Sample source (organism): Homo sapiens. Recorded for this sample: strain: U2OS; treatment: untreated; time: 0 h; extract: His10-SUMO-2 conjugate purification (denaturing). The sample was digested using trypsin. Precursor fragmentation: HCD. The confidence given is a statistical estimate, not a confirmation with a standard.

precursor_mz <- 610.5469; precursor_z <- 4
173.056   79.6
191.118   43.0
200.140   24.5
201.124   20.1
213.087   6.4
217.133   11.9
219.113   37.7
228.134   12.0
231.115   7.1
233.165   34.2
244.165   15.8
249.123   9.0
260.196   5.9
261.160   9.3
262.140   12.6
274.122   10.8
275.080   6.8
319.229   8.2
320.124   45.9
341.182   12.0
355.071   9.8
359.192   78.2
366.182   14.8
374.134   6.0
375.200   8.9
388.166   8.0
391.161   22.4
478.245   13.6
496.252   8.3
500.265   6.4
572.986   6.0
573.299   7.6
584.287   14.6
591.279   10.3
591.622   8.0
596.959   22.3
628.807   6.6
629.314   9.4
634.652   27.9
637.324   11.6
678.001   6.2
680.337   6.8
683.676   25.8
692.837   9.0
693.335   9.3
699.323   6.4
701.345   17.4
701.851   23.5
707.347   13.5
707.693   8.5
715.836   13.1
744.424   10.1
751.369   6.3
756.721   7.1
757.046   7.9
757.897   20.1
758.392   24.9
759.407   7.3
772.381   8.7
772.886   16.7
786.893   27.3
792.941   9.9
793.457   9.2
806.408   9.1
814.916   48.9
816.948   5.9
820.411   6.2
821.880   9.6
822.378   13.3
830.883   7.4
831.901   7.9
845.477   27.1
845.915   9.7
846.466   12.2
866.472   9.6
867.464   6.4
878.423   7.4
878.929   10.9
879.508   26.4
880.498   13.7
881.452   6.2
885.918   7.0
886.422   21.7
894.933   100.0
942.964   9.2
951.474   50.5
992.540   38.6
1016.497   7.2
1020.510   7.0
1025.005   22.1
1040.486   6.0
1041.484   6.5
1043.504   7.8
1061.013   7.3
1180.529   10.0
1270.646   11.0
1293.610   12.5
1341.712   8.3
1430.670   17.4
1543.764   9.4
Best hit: (carb)-EFAFLC(cam)NLQQHQRDLHPDK
Estimated confidence: almost certain
Modifications: carbamylation on the N-terminus and carbamidomethylation on C6; Chemical formula: C106H159N33O32S; Share of listed intensity explained: 59%; Bond coverage: 12 of 18; Protein match: PR domain zinc finger protein 2 (PRDM2, Q13029); Position in protein: 1199-1217
Peak labels:
m/z 173.056: b1
m/z 191.118: int. FA-CO
m/z 200.140: int. NL-CO
m/z 213.087: int. PD
m/z 219.113: int. FA
m/z 228.134: int. NL
m/z 233.165: int. FL-CO
m/z 261.160: int. FL
m/z 262.140: y2
m/z 274.122: int. LC(cam)
m/z 275.080: int. C(cam)N
m/z 320.124: b2
m/z 341.182: y3-H2O
m/z 359.192: y3
m/z 366.182: int. FAF
m/z 388.166: int. LC(cam)N
m/z 391.161: b3
m/z 478.245: y4-H2O
m/z 496.252: y4
m/z 573.299: y9++
m/z 596.959: y14+++
m/z 628.807: y10-NH3++
m/z 629.314: y10-NH3++ isotope
m/z 634.652: y15+++
m/z 637.324: y10++
m/z 683.676: y16+++
m/z 692.837: y11-NH3++
m/z 693.335: y11-NH3++ isotope
m/z 707.347: y17+++
m/z 757.897: y12++
m/z 758.392: y12++ isotope
m/z 806.408: y13-NH3++
m/z 814.916: y13++
m/z 885.918: y14-H2O++
m/z 886.422: y14-NH3++
m/z 894.933: y14++
m/z 942.964: y15-NH3++
m/z 951.474: y15++
m/z 1016.497: y16-NH3++
m/z 1025.005: y16++